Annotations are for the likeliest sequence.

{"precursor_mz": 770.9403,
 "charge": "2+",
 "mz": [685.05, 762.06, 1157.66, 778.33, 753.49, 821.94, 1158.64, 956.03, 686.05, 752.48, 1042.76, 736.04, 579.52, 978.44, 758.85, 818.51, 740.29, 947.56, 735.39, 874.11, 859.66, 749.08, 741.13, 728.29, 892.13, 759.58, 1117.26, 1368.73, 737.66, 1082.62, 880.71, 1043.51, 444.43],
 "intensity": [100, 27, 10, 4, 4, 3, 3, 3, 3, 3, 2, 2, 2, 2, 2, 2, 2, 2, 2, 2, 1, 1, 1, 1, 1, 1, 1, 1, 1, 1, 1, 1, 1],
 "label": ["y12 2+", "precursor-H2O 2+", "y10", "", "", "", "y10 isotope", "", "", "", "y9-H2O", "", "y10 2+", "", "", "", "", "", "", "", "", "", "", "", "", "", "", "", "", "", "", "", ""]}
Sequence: ATPNPLEQFVLLAK
Certainty: very likely, 90%
Other contenders: none
PTMs: none
Elemental formula: C72H117N17O20
Monoisotopic mass: 1539.8661 Da
Error: -0.0 ppm
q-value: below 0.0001
Neutral mass: 1539.866 Da

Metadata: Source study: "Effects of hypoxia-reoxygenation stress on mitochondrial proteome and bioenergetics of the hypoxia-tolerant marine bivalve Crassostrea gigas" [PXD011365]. The sample was sourced from Magallana gigas. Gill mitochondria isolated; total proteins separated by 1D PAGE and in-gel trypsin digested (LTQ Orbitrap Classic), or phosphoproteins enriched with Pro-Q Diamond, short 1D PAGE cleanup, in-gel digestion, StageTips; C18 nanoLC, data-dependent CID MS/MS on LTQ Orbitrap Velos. Recorded for this sample: material: gill mitochondria; extract: phosphoprotein-enriched mitochondrial proteins. Protease: trypsin. Low-resolution MS/MS; allow 0.5 m/z on fragment masses.